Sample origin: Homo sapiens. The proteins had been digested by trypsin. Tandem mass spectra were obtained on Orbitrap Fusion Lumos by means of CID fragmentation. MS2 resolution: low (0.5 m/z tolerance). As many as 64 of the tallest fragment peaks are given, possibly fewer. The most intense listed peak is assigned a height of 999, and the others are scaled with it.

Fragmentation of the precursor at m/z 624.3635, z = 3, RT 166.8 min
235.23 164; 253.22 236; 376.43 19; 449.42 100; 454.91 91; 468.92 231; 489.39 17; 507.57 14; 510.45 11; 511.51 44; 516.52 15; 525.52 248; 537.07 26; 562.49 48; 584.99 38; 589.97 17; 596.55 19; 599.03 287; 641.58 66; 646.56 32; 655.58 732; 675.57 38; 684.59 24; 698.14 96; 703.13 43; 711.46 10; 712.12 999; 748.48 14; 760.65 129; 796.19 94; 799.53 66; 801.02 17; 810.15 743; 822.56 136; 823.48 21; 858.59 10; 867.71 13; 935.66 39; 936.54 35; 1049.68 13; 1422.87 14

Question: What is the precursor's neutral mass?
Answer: Using (m/z − 1.00728) × 3, the mass is 1870.069 Da.

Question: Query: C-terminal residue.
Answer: Histidine (H)

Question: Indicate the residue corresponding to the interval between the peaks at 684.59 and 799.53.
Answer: A residue mass of 115.03, that of aspartate (D), matches the observed gap of 114.94.

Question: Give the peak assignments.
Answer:
253.22,y2
449.42,y4
562.49,y5
675.57,y6
822.56,y7
935.66,y8
537.07,y9 2+
684.59,b4
799.53,b5
1049.68,b7
525.52,b7 2+
599.03,b8 2+
655.58,b9 2+
1422.87,b10
712.12,b10 2+
760.65,b11 2+
810.15,b12 2+
235.23,y2-H2O
646.56,b9-H2O 2+
703.13,b10-H2O 2+
823.48,y7 13C

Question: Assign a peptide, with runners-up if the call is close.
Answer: (+229.16)-VQVQDHLFLIPVPH
Certainty: 99%
Lower-ranked matches: none

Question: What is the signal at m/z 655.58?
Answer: m/z 655.58: b9 2+, the first 9 residues (VQVQDHLFL), charge 2+.

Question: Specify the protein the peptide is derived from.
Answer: Tonsoku-like protein (TONSL, Q96HA7), residues 937 to 950.

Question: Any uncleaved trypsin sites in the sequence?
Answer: None were missed.

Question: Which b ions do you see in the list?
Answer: b4, b5, b7, b8, b9, b10, b11 and b12.